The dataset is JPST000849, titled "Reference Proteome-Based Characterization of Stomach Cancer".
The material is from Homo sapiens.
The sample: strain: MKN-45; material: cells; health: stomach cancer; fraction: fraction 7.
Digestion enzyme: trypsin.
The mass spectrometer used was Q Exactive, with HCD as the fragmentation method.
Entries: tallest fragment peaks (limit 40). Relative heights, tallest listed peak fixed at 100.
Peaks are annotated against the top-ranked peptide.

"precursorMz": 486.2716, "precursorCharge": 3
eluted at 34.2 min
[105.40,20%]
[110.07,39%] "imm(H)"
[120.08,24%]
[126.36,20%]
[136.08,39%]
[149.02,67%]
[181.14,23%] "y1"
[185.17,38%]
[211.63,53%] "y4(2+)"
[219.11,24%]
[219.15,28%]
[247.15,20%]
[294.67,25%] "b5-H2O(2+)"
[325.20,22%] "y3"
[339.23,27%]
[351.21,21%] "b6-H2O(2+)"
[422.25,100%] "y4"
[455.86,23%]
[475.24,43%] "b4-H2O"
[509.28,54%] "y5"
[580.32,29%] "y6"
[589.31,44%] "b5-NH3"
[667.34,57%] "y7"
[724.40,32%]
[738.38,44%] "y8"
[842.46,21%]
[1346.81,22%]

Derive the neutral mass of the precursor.
(m/z − 1.00728) × 3 = 1455.793 Da.

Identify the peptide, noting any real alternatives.
#1 QVQHILASASPSGR(+6.02) 0.99

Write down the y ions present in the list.
y1, y3, y4, y5, y6, y7 and y8.

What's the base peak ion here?
The ion observed at m/z 422.25 is y4. It represents the last 4 residues (PSGR), charge 1+.